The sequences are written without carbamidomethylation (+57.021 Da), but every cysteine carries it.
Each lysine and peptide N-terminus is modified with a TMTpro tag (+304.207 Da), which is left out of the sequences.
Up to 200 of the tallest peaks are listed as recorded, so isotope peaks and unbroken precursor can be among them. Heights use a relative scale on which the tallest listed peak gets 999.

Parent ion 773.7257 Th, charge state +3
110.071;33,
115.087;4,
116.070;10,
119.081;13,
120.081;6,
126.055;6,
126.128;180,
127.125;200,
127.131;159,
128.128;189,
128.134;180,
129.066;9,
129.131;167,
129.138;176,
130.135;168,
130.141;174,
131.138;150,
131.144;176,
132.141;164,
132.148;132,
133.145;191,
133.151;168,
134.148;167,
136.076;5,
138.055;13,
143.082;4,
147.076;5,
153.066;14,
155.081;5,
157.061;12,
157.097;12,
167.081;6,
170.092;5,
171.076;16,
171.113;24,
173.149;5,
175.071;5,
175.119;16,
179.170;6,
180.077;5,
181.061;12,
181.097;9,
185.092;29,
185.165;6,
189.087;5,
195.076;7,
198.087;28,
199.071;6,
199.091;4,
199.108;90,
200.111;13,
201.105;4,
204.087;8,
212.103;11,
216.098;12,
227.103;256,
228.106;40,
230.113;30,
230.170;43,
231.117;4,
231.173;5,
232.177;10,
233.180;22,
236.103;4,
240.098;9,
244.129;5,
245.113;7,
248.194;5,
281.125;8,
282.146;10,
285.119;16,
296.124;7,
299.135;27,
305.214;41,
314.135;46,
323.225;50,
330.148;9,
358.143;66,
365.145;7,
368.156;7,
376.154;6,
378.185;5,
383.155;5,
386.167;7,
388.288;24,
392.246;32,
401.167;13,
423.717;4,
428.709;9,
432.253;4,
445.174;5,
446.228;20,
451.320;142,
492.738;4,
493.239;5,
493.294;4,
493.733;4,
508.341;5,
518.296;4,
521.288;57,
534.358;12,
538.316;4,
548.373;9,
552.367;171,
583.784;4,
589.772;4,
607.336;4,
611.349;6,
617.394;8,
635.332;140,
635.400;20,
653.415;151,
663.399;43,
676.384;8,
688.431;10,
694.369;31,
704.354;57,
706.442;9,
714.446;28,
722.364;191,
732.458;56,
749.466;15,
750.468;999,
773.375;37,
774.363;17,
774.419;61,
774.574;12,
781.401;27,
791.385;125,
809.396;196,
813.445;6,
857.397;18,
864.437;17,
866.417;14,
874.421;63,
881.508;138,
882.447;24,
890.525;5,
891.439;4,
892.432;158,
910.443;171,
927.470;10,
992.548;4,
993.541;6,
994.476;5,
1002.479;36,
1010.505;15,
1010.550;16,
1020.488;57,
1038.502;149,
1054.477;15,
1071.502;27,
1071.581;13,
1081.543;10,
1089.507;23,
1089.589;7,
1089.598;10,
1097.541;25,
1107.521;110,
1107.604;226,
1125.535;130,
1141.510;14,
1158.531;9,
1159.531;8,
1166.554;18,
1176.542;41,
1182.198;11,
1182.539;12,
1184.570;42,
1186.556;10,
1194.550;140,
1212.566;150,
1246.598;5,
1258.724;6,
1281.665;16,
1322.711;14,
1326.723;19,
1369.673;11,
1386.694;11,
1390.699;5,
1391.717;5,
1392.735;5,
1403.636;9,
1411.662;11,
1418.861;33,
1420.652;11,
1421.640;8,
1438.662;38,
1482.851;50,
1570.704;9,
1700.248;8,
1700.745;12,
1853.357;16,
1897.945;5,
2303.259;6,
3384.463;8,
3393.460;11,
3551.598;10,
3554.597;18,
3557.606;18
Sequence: SENSSTQSSPEMPTTK
Confidence: 99%
Other candidates: none
PTMs: only the fixed ones | Elemental formula: C83[13C]14H161N21[15N]4O37S | Error: -0.2 ppm | Bond coverage: 15 of 15 | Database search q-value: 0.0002 | Protein's organism: Rattus norvegicus | Observed mass: 2318.155 Da | Order taken from the database: none
Annotation:
  126.128 tag reporter
  127.125 tag reporter
  127.131 tag reporter
  128.128 tag reporter
  128.134 tag reporter
  129.131 tag reporter
  129.138 tag reporter
  130.135 tag reporter
  130.141 tag reporter
  131.138 tag reporter
  131.144 tag reporter
  132.141 tag reporter
  132.148 tag reporter
  133.145 tag reporter
  133.151 tag reporter
  134.148 tag reporter
  147.076 internal SS-CO
  157.061 internal SS-H2O
  157.097 internal SP-CO
  167.081 internal SP-H2O
  171.076 internal ST-H2O
  171.113 internal PT-CO
  175.071 internal SS
  181.097 internal PT-H2O
  185.092 internal SP
  189.087 internal ST
  198.087 internal QS-H2O
  199.091 internal QS-H2O isotope
  199.108 internal PT
  200.111 internal PT isotope
  212.103 internal TQ-H2O
  216.098 internal QS
  227.103 internal PE
  228.106 internal PE isotope
  230.113 internal TQ
  231.117 internal TQ isotope
  296.124 internal SPE-H2O
  305.214 cleaved tag
  314.135 internal SPE
  330.148 internal MPT
  358.143 internal PEM
  392.246 b1+
  401.167 internal SSPE
  432.253 y5-H2O++
  445.174 internal SPEM
  451.320 y1+
  493.294 a2+
  521.288 b2+
  534.358 y2-H2O+
  552.367 y2+
  607.336 a3+
  635.332 b3+
  635.400 y3-H2O+
  653.415 y3+
  694.369 a4+
  704.354 b4-H2O+
  722.364 b4+
  732.458 y4-H2O+
  750.468 y4+
  781.401 a5+
  791.385 b5-H2O+
  809.396 b5+
  881.508 y5+
  882.447 a6+
  892.432 b6-H2O+
  910.443 b6+
  992.548 y6-H2O+
  1010.505 a7+
  1010.550 y6+
  1020.488 b7-H2O+
  1038.502 b7+
  1089.589 y7-H2O+
  1097.541 a8+
  1107.521 b8-H2O+
  1107.604 y7+
  1125.535 b8+
  1184.570 a9+
  1194.550 b9-H2O+
  1212.566 b9+
  1281.665 y9+
  1391.717 y10-H2O+
  1420.652 b11-H2O+
  1438.662 b11+

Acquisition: Sample origin: Rattus norvegicus. Conditions of this sample: material: hippocampus; time: young adult (8 weeks old at start); tmt mix: ethanol gavage and water gavage rats; fraction: 17. Protein digestion was performed with trypsin. The mass spectrometer was Q Exactive HF.